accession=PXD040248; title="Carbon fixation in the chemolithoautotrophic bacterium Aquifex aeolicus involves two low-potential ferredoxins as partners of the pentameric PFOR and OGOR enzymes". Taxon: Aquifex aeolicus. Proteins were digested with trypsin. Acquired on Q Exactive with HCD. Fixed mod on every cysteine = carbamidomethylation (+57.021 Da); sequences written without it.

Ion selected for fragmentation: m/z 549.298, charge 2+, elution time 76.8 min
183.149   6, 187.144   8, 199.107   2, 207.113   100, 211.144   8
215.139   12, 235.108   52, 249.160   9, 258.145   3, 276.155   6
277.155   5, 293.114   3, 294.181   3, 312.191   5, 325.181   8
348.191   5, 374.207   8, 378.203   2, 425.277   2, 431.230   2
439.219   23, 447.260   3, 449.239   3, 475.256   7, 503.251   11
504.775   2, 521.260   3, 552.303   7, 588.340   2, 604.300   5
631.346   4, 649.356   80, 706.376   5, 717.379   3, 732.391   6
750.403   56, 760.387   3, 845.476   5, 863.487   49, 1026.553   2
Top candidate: AYITPLYEK
Posterior probability: 99%
Formula: C53H80N10O15
Theoretical neutral mass: 1096.5805 Da
Protein's organism: Aquifex aeolicus
Neutral mass: 1096.581 Da
Stretches of unproven order: E8-K9
Peak annotations: 276.16 [y2]; 439.22 [y3]; 552.30 [y4]; 649.36 [y5]; 325.18 [y5^2]; 750.40 [y6]; 863.49 [y7]; 1026.55 [y8]; 235.11 [b2]; 348.19 [b3]; 449.24 [b4]; 258.15 [y2-H2O]; 631.35 [y5-H2O]; 732.39 [y6-H2O]; 845.48 [y7-H2O]; 504.78 [y8-H2O^2]; 431.23 [b4-H2O]; 207.11 [a2]; 183.15 [int. PL-CO]; 187.14 [int. IT-CO]; 199.11 [int. TP]; 211.14 [int. PL]; 215.14 [int. IT]; 249.16 [int. YI-CO]; 277.16 [int. YI]; 293.11 [int. YE]; 294.18 [int. ITP-H2O]; 312.19 [int. ITP]; 374.21 [int. PLY]; 378.20 [int. YIT]; 425.28 [int. ITPL]; 475.26 [int. YITP]; 503.25 [int. PLYE]